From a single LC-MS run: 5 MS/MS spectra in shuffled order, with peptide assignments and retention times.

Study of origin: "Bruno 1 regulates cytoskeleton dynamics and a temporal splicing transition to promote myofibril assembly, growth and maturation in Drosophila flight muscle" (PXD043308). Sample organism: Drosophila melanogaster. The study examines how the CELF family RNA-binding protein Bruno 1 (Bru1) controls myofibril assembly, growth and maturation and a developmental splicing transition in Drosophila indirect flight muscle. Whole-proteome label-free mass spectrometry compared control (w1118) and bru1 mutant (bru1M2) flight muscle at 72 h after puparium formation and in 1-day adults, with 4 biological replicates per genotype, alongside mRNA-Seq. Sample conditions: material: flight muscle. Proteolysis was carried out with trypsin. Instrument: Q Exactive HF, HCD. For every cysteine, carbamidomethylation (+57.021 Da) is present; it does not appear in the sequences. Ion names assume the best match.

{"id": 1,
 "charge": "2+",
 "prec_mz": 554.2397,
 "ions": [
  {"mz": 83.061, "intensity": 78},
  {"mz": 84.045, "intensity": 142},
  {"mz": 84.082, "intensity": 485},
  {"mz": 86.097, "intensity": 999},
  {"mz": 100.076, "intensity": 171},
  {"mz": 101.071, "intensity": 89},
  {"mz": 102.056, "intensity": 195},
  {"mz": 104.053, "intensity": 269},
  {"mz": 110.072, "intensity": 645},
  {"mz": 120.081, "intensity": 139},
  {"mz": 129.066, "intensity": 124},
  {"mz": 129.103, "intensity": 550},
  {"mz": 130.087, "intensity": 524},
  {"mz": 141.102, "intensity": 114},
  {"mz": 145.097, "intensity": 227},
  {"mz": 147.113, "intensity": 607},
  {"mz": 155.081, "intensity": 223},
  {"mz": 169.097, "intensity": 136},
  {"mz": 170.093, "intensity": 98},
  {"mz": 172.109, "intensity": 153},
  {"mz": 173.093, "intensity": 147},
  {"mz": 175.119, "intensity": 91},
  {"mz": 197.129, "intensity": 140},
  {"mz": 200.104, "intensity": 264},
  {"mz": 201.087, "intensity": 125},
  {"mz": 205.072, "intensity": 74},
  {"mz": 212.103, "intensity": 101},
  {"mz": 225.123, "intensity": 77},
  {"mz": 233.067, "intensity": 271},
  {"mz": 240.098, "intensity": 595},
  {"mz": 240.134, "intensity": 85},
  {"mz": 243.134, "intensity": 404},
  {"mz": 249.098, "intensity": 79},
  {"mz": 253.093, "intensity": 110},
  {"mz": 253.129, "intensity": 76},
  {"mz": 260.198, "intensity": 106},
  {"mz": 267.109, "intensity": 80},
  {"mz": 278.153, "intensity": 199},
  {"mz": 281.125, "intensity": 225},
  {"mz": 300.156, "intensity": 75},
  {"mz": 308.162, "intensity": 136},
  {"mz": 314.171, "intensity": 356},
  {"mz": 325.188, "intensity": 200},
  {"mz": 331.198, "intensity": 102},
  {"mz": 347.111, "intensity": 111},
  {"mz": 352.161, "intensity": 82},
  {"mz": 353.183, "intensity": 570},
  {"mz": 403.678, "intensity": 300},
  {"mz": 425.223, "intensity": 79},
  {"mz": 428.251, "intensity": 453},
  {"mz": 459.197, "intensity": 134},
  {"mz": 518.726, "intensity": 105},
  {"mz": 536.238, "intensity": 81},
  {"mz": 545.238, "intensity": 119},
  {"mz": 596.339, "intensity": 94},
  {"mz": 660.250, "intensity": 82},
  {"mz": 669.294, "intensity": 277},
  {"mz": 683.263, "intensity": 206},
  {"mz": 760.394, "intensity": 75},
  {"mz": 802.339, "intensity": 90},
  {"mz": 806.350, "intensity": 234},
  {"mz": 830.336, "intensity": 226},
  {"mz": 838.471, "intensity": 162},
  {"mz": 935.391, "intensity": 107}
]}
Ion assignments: 147.113 (y1), 278.153 (y2), 425.223 (y3), 669.294 (y5), 806.350 (y6), 403.678 (y6++), 935.391 (y7), 518.726 (y8++), 173.093 (b2), 683.263 (b6), 830.336 (b7), 129.103 (y1-H2O), 130.087 (y1-NH3), 459.197 (y7-H2O++), 155.081 (b2-H2O), 145.097 (a2), 802.339 (a7), 545.238 (parent-H2O++), 84.045 (imm E-H2O), 84.082 (imm K-NH3), 102.056 (imm E), 104.053 (imm M), 110.072 (imm H), 120.081 (imm F)
Suggested sequence: ATEHDEFMK
Estimated confidence: 0.90
Next best: nothing close
RT (min): 28.3

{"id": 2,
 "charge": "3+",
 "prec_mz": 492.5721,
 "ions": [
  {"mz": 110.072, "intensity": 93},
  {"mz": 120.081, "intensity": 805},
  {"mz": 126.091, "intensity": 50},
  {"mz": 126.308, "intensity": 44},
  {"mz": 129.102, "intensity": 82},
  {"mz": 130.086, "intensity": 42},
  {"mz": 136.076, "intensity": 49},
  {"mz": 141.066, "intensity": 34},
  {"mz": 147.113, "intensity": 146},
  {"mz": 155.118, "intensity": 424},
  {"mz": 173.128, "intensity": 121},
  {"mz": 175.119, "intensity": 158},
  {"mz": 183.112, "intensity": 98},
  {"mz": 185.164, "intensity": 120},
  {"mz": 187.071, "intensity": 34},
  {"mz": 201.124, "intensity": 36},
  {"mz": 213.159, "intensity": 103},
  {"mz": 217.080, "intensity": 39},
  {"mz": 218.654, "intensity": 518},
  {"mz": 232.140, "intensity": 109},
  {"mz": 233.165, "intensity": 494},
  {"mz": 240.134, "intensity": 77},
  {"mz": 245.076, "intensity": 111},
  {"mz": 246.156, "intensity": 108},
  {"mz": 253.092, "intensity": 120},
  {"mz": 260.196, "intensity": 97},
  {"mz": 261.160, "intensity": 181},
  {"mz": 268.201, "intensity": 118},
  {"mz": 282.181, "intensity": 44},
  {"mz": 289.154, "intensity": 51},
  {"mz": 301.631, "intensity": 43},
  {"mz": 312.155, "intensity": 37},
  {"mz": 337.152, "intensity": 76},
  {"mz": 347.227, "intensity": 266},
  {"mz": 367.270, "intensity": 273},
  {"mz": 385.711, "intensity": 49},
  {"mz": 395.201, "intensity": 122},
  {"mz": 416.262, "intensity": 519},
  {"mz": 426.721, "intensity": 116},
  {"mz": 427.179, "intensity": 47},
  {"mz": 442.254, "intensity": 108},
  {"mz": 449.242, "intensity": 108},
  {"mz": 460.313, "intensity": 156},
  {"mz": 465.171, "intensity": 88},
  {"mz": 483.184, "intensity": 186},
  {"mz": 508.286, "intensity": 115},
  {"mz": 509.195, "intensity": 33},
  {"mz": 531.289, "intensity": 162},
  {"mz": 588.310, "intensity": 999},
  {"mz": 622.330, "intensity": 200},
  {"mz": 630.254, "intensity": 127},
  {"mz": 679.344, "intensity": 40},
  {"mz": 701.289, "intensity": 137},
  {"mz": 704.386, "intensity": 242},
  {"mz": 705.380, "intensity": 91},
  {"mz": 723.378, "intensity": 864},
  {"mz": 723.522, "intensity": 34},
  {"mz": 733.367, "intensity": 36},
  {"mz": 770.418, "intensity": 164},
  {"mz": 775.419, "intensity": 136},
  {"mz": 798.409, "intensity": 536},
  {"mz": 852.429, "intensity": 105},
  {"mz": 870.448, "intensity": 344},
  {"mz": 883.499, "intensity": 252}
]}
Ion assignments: 147.113 (y1), 260.196 (y2), 347.227 (y3), 460.313 (y4), 704.386 (y6), 775.419 (y7), 483.184 (b4), 630.254 (b5), 701.289 (b6), 129.102 (y1-H2O), 130.086 (y1-NH3), 465.171 (b4-H2O), 110.072 (imm H), 120.081 (imm F)
Suggested sequence: TEHDFAADEISLK
Estimated confidence: 0.99
Next best: nothing close
RT (min): 47.4

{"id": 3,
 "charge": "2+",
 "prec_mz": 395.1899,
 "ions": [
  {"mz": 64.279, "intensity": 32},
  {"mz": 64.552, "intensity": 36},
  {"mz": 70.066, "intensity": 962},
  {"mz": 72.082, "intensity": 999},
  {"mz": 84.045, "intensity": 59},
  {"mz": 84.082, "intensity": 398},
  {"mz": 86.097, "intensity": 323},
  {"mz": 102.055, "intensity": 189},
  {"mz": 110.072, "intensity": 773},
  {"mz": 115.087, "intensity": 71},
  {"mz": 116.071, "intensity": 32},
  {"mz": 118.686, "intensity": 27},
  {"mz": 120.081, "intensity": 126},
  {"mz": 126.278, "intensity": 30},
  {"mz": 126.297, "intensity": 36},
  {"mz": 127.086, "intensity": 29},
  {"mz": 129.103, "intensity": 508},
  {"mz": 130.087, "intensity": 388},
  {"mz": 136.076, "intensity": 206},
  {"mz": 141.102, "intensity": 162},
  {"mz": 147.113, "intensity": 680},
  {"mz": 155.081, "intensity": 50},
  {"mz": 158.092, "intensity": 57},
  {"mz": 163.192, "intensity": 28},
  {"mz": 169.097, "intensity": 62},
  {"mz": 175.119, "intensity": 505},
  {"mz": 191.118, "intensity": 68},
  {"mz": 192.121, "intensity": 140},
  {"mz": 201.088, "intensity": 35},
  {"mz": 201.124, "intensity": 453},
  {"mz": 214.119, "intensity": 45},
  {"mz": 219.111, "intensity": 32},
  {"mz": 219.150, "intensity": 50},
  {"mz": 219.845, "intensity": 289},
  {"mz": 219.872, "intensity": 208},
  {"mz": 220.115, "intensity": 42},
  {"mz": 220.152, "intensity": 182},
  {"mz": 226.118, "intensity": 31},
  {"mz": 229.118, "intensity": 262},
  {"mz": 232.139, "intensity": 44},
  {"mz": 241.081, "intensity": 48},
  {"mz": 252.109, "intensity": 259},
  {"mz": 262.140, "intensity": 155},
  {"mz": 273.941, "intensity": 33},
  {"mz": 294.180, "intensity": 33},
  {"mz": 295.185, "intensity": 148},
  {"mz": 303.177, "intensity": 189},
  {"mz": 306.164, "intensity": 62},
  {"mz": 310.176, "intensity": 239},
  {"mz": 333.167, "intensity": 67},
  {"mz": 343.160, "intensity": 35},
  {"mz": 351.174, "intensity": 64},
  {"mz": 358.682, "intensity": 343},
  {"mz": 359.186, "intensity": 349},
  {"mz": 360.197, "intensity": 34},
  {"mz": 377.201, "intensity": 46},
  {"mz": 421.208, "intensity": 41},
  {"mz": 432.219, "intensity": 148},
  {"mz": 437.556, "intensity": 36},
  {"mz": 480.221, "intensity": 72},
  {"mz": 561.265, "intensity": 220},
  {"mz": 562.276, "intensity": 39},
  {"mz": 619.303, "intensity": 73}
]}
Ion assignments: 175.119 (y1), 232.139 (y2), 303.177 (y3), 432.219 (y4), 561.265 (y5), 229.118 (b2), 158.092 (y1-NH3), 201.124 (a2), 72.082 (imm V), 84.045 (imm E-H2O), 102.055 (imm E)
Suggested sequence: VEEEAGR
Estimated confidence: 0.98
Next best: nothing close
RT (min): 18.8

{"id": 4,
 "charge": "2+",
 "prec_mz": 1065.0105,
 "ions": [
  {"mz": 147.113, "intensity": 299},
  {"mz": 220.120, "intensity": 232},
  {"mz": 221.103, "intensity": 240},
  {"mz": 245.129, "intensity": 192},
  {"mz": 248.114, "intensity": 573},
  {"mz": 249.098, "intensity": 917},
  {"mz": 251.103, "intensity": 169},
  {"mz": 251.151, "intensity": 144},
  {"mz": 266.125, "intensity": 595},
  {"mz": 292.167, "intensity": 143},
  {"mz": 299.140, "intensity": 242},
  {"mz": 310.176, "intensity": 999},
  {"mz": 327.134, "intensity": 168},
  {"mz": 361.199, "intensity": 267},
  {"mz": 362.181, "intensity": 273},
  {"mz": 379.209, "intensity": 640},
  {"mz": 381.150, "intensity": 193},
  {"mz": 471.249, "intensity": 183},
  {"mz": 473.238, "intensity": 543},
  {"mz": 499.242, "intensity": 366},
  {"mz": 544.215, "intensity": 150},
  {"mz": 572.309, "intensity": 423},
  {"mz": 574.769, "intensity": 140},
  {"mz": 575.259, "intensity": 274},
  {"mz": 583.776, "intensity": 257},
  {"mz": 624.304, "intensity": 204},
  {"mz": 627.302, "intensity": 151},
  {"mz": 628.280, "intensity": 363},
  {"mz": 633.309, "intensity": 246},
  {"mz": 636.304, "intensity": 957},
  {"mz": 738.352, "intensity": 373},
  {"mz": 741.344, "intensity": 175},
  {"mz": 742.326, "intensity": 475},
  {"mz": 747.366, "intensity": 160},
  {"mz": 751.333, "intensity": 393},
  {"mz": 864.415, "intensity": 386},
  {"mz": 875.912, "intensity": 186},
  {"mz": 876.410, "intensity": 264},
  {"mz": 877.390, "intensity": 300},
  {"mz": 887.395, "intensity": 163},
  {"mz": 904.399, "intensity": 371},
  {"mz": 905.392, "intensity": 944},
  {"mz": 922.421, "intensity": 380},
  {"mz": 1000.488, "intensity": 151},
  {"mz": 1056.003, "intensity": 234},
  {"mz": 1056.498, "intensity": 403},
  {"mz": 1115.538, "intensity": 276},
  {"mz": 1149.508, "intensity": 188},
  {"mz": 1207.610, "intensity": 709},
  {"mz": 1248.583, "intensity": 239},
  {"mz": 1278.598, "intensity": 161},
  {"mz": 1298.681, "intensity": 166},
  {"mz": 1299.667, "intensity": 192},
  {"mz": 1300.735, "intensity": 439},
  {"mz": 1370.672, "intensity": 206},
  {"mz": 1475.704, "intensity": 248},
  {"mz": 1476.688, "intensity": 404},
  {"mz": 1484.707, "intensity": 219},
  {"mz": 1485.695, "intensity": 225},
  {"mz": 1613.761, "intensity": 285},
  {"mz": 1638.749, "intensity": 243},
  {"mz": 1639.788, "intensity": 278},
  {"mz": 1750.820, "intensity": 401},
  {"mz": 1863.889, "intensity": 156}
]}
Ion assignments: 147.113 (y1), 310.176 (y2), 473.238 (y3), 636.304 (y4), 751.333 (y5), 864.415 (y6), 1207.610 (y9), 1370.672 (y10), 1484.707 (y11), 1613.761 (y12), 1750.820 (y13), 875.912 (y13++), 1863.889 (y14), 266.125 (b2), 379.209 (b3), 922.421 (b7), 583.776 (b9++), 633.309 (b10++), 747.366 (b12++), 292.167 (y2-H2O), 248.114 (b2-H2O), 249.098 (b2-NH3), 361.199 (b3-H2O), 362.181 (b3-NH3), 499.242 (b4-NH3), 627.302 (b5-H2O), 628.280 (b5-NH3), 741.344 (b6-H2O), 742.326 (b6-NH3), 904.399 (b7-H2O), 905.392 (b7-NH3), 1149.508 (b9-NH3), 574.769 (b9-H2O++), 575.259 (b9-NH3++), 1248.583 (b10-NH3), 624.304 (b10-H2O++), 1475.704 (b12-H2O), 1476.688 (b12-NH3), 738.352 (b12-H2O++), 1056.003 (parent-H2O++), 1056.498 (parent-NH3++), 245.129 (int(PF)), 251.151 (int(HI)), 299.140 (int(YY-CO)), 327.134 (int(YY)), 381.150 (int(HEN)), 544.215 (int(HENY)), 572.309 (int(PFVLD)), 876.410 (y13++ isotope)
Suggested sequence: QHIHENYPFVLDYYYK
Estimated confidence: 0.99
Next best: nothing close
RT (min): 57.3

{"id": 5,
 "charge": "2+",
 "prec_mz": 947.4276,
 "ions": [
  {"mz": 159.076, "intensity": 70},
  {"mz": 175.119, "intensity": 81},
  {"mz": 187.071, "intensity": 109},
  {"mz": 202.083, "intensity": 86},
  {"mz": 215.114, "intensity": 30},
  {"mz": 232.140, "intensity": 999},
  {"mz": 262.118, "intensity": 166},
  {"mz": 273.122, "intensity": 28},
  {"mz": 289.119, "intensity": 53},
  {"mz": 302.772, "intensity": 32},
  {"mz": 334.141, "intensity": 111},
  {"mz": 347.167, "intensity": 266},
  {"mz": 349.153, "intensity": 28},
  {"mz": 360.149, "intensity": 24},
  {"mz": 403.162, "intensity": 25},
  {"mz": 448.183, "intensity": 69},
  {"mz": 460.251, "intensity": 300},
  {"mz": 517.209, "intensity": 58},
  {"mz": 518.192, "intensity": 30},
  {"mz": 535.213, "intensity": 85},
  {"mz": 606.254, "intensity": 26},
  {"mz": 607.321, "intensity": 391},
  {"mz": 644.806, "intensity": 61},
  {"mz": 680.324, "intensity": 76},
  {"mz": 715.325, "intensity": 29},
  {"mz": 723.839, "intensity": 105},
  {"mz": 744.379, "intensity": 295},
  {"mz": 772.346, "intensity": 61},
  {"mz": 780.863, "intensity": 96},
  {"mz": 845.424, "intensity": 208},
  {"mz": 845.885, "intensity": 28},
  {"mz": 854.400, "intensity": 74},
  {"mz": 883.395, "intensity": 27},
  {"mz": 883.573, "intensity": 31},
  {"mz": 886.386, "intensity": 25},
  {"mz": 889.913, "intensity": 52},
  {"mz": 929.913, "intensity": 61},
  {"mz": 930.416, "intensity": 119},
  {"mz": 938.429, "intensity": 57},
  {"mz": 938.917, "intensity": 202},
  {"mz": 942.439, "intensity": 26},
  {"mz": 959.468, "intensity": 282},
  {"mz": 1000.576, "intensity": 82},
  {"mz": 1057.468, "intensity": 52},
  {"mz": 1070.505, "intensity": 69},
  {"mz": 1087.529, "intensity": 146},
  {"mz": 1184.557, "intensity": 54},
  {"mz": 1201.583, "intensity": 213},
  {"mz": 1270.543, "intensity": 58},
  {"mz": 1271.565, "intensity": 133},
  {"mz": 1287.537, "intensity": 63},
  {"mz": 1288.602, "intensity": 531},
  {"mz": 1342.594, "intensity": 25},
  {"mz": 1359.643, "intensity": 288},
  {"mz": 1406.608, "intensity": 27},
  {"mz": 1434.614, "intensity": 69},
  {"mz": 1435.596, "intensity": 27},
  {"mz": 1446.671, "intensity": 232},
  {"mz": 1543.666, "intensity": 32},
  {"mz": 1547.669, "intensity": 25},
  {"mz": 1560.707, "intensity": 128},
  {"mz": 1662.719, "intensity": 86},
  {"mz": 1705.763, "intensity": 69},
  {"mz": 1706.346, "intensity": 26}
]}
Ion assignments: 175.119 (y1), 232.140 (y2), 347.167 (y3), 460.251 (y4), 607.321 (y5), 744.379 (y6), 845.424 (y7), 959.468 (y8), 1087.529 (y9), 1288.602 (y11), 644.806 (y11++), 1359.643 (y12), 680.324 (y12++), 1446.671 (y13), 723.839 (y13++), 1560.707 (y14), 780.863 (y14++), 854.400 (y15++), 889.913 (y16++), 187.071 (b2), 334.141 (b3), 448.183 (b4), 535.213 (b5), 606.254 (b6), 1287.537 (b12), 1434.614 (b13), 1662.719 (b15), 215.114 (y2-NH3), 942.439 (y8-NH3), 1070.505 (y9-NH3), 1184.557 (y10-NH3), 1271.565 (y11-NH3), 715.325 (y13-NH3++), 772.346 (y14-NH3++), 845.885 (y15-NH3++), 517.209 (b5-H2O), 518.192 (b5-NH3), 159.076 (a2), 1406.608 (a13), 938.429 (parent-H2O++), 938.917 (parent-NH3++), 202.083 (int(NS)), 262.118 (int(FN)), 273.122 (int(NSA)), 349.153 (int(FNS)), 360.149 (int(NSAS))
Suggested sequence: DAFNSASNQNTHFLDGR
Estimated confidence: 0.99
Next best: nothing close
RT (min): 47.3